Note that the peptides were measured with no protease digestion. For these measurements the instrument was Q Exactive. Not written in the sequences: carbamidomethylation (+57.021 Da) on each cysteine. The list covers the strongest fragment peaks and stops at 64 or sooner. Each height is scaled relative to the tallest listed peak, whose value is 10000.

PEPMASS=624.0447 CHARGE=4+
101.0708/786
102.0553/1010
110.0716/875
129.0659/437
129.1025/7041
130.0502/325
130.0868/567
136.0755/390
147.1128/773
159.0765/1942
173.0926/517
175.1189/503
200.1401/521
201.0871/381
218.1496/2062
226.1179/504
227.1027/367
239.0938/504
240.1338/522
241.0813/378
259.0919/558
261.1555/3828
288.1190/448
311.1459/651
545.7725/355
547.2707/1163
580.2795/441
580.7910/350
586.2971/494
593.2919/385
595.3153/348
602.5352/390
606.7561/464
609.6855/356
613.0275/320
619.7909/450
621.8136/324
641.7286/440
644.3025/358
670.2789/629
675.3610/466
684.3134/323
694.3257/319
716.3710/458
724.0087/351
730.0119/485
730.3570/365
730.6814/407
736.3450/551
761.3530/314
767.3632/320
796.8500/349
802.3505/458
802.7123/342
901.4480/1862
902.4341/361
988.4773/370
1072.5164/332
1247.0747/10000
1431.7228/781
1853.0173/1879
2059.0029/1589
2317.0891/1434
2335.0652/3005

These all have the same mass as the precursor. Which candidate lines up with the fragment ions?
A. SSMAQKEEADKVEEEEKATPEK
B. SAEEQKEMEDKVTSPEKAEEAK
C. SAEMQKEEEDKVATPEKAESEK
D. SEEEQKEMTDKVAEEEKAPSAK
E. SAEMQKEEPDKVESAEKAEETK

Pick B, SAEEQKEMEDKVTSPEKAEEAK. b and y ions matched in the spectrum: 3 for A, 14 for B, 8 for C, 4 for D and 5 for E.

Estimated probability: 0.99
Matched peaks:
m/z 147.1128: y_1
m/z 218.1496: y_2
m/z 547.2707: y_5
m/z 675.3610: y_6
m/z 901.4480: y_8
m/z 988.4773: y_9
m/z 1431.7228: y_13
m/z 716.3710: y_13^2
m/z 2335.0652: y_20
m/z 802.7123: y_21^3
m/z 159.0765: b_2
m/z 288.1190: b_3
m/z 802.3505: b_7
m/z 796.8500: b_14^2
m/z 129.1025: y_1-H2O
m/z 130.0868: y_1-NH3
m/z 200.1401: y_2-H2O
m/z 1072.5164: y_10-NH3
m/z 586.2971: y_11-NH3^2
m/z 902.4341: y_16-NH3^2
m/z 2059.0029: y_18-H2O
m/z 2317.0891: y_20-H2O
m/z 619.7909: precursor-NH3^4
m/z 1247.0747: precursor^2
m/z 684.3134: internal PEKAEE
m/z 101.0708: imm(Q)
m/z 102.0553: imm(E)